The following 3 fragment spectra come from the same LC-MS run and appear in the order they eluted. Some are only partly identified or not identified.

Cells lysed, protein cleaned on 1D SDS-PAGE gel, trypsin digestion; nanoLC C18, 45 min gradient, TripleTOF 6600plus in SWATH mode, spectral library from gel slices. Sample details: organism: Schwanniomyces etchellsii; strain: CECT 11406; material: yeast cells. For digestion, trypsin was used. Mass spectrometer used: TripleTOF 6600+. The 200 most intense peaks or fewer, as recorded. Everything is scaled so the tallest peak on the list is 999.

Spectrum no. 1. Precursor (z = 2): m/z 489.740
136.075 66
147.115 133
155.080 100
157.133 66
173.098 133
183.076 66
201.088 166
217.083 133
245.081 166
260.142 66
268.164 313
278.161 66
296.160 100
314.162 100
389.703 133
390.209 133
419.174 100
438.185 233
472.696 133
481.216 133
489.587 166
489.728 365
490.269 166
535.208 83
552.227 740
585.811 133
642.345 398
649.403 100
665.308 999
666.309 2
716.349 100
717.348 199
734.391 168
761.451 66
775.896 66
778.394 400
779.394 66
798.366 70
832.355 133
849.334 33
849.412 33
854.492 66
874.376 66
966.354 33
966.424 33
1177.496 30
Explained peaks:
y1 +K	147.115
y3 +C[Carbamidomethyl]M	438.185
y4 +N	552.227
y5 +I	665.308
y6 +I	778.394
y6^2+	389.703
b2 +EA	201.088
b7	832.355
y2-H2O	260.142
y4-NH3	535.208
b2-H2O	183.076
b3-H2O	296.160
y5 M+1	666.309
y6 M+1	779.394
Proposed peptide: EAIINC[Carbamidomethyl]MK
Certainty: 90%
PTMs: carbamidomethylation on C6
Calculated monoisotopic mass: 977.4674 Da
Backbone bonds with an ion: 5 of 7

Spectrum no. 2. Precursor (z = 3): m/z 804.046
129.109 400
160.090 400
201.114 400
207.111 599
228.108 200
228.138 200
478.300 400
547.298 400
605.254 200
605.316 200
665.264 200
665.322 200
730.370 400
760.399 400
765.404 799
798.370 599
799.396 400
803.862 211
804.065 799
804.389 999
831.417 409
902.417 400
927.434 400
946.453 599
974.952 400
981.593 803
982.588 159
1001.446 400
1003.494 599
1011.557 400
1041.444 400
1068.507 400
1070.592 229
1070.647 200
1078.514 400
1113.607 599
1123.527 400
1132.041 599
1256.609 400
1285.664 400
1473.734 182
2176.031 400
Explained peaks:
y7	760.399
y8 +A	831.417
y9 +D	946.453
y20	2176.031
y21^2+ +S	1132.041
b21-H2O^2+	1123.527
a2	207.111
p-NH3^3+	798.370
Proposed peptide: FSGNTNQDMEVLKDALEEGANK
Certainty: 60%

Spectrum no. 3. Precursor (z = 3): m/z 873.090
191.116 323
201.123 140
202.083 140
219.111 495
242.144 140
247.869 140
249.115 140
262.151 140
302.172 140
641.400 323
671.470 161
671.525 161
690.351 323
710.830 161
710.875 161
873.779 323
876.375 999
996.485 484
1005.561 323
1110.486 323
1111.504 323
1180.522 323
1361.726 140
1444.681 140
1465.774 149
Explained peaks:
y2 +SR	262.151
y8	876.375
y10 +SF	1110.486
b2 +AF	219.111
a2	191.116
Proposed peptide: AFIDSFTGGVGAILASSFGEGQNESR
Certainty: 60%